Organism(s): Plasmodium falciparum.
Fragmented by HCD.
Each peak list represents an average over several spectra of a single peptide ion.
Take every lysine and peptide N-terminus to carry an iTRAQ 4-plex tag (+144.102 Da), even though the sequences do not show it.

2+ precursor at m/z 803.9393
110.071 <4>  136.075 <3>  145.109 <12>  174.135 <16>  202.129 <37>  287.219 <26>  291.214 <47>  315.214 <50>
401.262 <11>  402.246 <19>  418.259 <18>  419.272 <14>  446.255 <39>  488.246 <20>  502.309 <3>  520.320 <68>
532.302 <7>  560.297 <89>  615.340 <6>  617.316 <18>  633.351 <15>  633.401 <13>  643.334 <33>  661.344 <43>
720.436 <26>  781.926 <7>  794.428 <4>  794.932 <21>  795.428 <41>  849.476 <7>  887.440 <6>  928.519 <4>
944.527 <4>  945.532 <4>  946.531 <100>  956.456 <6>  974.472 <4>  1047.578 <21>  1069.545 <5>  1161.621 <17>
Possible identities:
  GIMNTPESITQK (99%)
Mods: only the fixed ones; Bond coverage: 11 of 11; Order taken from the database: none
Peaks accounted for: y7+ (946.531), b4+ (560.297), y3+ (520.320), b2+ (315.214), y1+ (291.214), b5+ (661.344), precursor-NH3++ (795.428), b3+ (446.255), b1+ (202.129), b5-H2O+ (643.334), a2+ (287.219), y5+ (720.436), precursor-H2O++ (794.932), y8+ (1047.578), y2-NH3+ (402.246), a3+ (418.259), y9+ (1161.621), a1+ (174.135), a5+ (633.351), y2+ (419.272), y4+ (633.401), intact tag (145.109), y2-H2O+ (401.262), a4+ (532.302), y6+ (849.476), b7+ (887.440), b8-H2O+ (956.456), b9-H2O+ (1069.545), b8+ (974.472), y7-H2O+ (928.519), y3-H2O+ (502.309)